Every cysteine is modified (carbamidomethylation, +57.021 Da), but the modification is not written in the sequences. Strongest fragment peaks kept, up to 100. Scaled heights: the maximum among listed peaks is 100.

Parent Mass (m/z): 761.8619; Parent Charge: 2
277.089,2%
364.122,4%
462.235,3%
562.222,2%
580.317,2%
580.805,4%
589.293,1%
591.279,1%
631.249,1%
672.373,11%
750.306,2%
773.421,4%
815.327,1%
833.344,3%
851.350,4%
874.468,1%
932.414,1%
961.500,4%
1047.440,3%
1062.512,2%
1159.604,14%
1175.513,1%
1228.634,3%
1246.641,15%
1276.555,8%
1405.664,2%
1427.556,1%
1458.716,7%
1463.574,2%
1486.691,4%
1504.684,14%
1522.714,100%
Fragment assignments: 462.235 y4, 672.373 y6, 773.421 y7, 874.468 y8, 961.500 y9, 1159.604 y11, 1246.641 y12, 277.089 b2, 364.122 b3, 562.222 b5, 750.306 b7, 851.350 b8, 1228.634 y12-H2O, 631.249 b6-H2O, 833.344 b8-H2O, 1522.714 parent
Best candidate: M(+15.99)ESPTSTTPLN(+0.98)ATR
Assignment confidence: good
Modifications: oxidation on M1 and deamidation on N11 | Theoretical neutral mass: 1521.6981 Da | Explained intensity: 76% | Precursor neutral mass: 1521.709 Da | Residues the ladder does not order: M1-E2, P4-T5, P9-L10, N11-R14

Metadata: Sample origin: Phytophthora nicotianae. Protease used: trypsin. Instrument | timsTOF Pro.